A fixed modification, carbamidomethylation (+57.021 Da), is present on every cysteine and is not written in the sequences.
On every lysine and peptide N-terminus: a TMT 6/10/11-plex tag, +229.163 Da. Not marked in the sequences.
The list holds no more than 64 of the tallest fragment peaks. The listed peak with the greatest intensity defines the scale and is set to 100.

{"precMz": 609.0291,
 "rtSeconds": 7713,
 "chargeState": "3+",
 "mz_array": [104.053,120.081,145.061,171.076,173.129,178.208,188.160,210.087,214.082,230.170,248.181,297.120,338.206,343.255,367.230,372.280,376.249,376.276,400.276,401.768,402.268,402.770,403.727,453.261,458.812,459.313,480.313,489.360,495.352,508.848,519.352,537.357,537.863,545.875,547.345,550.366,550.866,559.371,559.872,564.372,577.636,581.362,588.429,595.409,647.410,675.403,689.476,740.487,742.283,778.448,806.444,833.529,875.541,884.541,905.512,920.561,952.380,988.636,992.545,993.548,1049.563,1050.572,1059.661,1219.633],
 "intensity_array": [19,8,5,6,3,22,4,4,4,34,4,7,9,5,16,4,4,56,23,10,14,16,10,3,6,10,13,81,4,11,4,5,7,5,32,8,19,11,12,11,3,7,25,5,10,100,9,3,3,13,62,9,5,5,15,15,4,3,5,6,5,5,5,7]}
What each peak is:
- y(1)+ +K, 376.276
- y(2)+ +L, 489.360
- y(3)+ +V, 588.429
- y(4)+ +T, 689.476
- y(6)+ +GS, 833.529
- y(7)+ +S, 920.561
- b(2)+ +GI, 400.276
- b(3)+ +F, 547.345
- b(4)+ +Q, 675.403
- b(5)+ +M, 806.444
- b(6)+ +V, 905.512
- b(7)+ +S, 992.545
- b(8)+ +G, 1049.563
- b(10)-H2O+, 1219.633
- a(2)+, 372.280
- a(3)+, 519.352
- a(4)+, 647.410
- a(5)+, 778.448
- internal SG, 145.061
- imm(M), 104.053
- imm(F), 120.081
- whole tag, 230.170
- b(8)+ iso1, 1050.572
Best hit: GIFQMVSGSTVLK
Match confidence: near certain, 99%
Other candidates: none
Mods: only the fixed ones
Theoretical neutral mass: 1824.0585 Da
Error: +3.8 ppm
Bond coverage: 11 of 12
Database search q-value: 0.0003
Source protein: Complement C1q subcomponent subunit A (C1QA, A0ABI8A7P4)
Precursor neutral mass: 1824.065 Da
Stretches of unproven order: G1-I2

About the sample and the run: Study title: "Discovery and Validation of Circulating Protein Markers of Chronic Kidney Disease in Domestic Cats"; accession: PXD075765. Species: Felis catus. Peptides were generated by digestion with trypsin. Measurements were performed with Orbitrap Fusion Lumos as the instrument.